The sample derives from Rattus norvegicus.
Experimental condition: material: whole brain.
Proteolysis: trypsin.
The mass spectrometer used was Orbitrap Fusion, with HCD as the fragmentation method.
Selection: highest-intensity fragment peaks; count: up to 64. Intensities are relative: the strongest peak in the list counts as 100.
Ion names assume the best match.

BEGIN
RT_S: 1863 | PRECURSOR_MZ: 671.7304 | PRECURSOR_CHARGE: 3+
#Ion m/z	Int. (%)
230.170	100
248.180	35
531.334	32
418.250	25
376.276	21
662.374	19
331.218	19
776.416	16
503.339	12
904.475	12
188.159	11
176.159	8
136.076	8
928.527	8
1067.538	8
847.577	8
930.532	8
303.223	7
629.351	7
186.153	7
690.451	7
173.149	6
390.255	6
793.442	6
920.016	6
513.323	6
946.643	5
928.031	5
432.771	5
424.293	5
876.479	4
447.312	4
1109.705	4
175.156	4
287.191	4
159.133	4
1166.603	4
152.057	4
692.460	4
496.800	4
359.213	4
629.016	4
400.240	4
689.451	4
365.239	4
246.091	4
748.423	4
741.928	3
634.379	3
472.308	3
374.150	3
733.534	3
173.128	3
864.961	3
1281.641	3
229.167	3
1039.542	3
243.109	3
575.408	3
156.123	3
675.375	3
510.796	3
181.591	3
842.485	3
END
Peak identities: 376.276 [y1], 733.534 [y2], 847.577 [y3], 424.293 [y3(2+)], 946.643 [y4], 1109.705 [y5], 741.928 [y8(2+)], 331.218 [b1], 418.250 [b2], 531.334 [b3], 662.374 [b4], 776.416 [b5], 904.475 [b6], 1067.538 [b7], 1166.603 [b8], 400.240 [b2-18], 513.323 [b3-18], 303.223 [a1], 390.255 [a2], 503.339 [a3], 634.379 [a4], 748.423 [a5], 876.479 [a6], 1039.542 [a7], 243.109 [internal-NQ], 246.091 [internal-MN], 374.150 [internal-MNQ], 472.308 [internal-NK[+229.1629]], 136.076 [imm Y], 230.170 [tag ion]
Candidate: [+229.1629]-TSLMNQYVNK[+229.1629]K[+229.1629]
Conf.: very strong
Chemical formula: C81[13C]12H156N19[15N]3O24S; Precursor mass error: -0.2 ppm; Cleavages seen: 10 of 10; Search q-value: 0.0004; Measured neutral mass: 2012.169 Da